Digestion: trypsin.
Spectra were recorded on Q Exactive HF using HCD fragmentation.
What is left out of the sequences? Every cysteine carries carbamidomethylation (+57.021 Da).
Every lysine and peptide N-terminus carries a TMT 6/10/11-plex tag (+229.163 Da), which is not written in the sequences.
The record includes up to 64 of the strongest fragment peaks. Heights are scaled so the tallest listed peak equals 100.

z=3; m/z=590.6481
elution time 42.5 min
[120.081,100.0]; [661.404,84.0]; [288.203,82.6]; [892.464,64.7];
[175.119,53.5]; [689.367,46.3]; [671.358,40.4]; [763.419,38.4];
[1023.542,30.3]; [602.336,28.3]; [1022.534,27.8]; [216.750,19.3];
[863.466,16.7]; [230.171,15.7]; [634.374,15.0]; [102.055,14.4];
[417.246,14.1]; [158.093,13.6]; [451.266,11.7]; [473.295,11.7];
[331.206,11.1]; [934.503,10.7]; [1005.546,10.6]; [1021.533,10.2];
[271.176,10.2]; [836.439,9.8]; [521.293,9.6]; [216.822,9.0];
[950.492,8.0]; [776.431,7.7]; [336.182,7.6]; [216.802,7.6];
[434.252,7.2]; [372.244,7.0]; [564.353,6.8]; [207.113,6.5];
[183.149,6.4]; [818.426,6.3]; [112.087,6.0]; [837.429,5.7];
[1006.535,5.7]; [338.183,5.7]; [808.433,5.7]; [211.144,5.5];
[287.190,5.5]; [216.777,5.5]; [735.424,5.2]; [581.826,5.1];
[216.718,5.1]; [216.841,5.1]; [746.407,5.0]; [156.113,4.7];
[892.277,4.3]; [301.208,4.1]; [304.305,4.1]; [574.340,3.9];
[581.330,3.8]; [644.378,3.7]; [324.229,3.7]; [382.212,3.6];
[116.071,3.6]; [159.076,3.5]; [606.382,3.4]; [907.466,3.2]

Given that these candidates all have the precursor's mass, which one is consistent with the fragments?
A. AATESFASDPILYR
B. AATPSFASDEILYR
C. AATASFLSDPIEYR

A; AATESFASDPILYR. Matched b and y ions by option: 16 for A, 8 for B and 5 for C.

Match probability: 99%
Fragment matches:
- imm. F, 120.081
- y5, 661.404
- y1, 175.119
- b5, 689.367
- b5-18, 671.358
- b4, 602.336
- y7, 863.466
- whole tag, 230.171
- imm. E, 102.055
- y1-17, 158.093
- y3, 451.266
- b3, 473.295
- y5^2+, 331.206
- y8, 934.503
- b6, 836.439
- y6, 776.431
- b2, 372.244
- y4, 564.353
- int. PI-28, 183.149
- b6-18, 818.426
- imm. R-17, 112.087
- y2, 338.183
- int. PI, 211.144
- b1, 301.208
- a4, 574.340
- y5-17, 644.378
- int. PIL, 324.229
- int. AS, 159.076
- b7, 907.466